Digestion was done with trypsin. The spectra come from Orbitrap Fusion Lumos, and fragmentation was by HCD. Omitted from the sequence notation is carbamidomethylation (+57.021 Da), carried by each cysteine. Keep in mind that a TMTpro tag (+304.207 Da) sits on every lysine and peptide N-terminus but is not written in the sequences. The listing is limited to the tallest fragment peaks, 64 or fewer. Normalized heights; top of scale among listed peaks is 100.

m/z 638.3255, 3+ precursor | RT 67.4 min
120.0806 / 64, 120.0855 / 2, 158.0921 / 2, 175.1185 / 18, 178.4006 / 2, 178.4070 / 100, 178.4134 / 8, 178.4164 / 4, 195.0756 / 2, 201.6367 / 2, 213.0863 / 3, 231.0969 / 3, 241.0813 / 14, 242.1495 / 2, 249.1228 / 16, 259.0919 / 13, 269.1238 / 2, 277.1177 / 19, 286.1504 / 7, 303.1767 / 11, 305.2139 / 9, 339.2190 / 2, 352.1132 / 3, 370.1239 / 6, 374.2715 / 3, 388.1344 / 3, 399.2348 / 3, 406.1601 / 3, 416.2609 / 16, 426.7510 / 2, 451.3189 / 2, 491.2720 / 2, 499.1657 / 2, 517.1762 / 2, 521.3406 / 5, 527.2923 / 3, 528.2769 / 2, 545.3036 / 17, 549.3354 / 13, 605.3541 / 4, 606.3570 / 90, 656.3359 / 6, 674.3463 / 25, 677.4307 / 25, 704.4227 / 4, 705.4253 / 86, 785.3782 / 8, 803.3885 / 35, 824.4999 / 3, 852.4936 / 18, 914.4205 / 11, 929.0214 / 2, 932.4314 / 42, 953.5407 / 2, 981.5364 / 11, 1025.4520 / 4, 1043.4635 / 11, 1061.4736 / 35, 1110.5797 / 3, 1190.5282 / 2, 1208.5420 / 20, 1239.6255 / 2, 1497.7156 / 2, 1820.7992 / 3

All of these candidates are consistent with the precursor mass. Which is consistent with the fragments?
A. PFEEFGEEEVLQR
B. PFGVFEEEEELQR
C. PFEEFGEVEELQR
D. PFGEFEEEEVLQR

B; PFGVFEEEEELQR.

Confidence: 0.99
Fragment annotation:
ion	m/z
imm(F)	120.0806
y1-NH3+	158.0921
y1+	175.1185
int(EE-CO)	231.0969
int(EE-H2O)	241.0813
int(LQ)	242.1495
int(FE-CO)	249.1228
int(EE)	259.0919
int(FE)	277.1177
y2-NH3+	286.1504
y2+	303.1767
intact tag	305.2139
int(EEE-H2O)	370.1239
a1+	374.2715
int(EEE)	388.1344
y3-NH3+	399.2348
int(FEE)	406.1601
y3+	416.2609
int(EEEE)	517.1762
a2+	521.3406
y4-H2O+	527.2923
y4-NH3+	528.2769
y4+	545.3036
b2+	549.3354
b3+	606.3570
y5-H2O+	656.3359
y5+	674.3463
a4+	677.4307
b4+	705.4253
y6-H2O+	785.3782
y6+	803.3885
a5+	824.4999
b5+	852.4936
y7-H2O+	914.4205
y7+	932.4314
a6+	953.5407
b6+	981.5364
y8-H2O+	1043.4635
y8+	1061.4736
b7+	1110.5797
y9-H2O+	1190.5282
y9+	1208.5420
b8+	1239.6255
b10+	1497.7156